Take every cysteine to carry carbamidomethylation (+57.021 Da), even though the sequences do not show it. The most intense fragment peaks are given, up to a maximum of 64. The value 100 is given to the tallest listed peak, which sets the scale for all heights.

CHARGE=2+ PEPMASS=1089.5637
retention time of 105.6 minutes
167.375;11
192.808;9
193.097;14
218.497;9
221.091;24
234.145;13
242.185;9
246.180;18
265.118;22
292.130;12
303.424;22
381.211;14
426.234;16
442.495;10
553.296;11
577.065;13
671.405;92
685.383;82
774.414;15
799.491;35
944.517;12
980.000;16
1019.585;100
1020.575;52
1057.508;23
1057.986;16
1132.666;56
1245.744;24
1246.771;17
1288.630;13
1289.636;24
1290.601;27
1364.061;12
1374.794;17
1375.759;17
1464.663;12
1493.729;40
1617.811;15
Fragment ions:
y2: 246.180
y6: 671.405
y9: 1019.585
y10: 1132.666
y11: 1245.744
y12: 1374.794
b2: 221.091
b3: 292.130
a2: 193.097
PSQL internal: 426.234
Candidate peptides:
1) GYASFDYELIGYKPSQLVK, probability 99%
Modifications: none; Formula: C103H152N22O30; Precursor mass error: +3.8 ppm; Intensity explained: 39%; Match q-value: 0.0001; Source protein: Elongation factor 4 (lepA, A0ABM5LZF6); Protein positions: 475-493; Measured neutral mass: 2177.113 Da; Order not fixed by the main ion series: G1-Y2, S4-Y7, G11-K13, P14-L17, V18-K19

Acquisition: This one is from Bacillus atrophaeus ATCC 9372. The sample: strain: ATCC 9372; material: spores; extract: SDS-PAGE single band, trypsin digest. Enzyme used for proteolysis: trypsin. The instrument in this experiment was Q Exactive HF.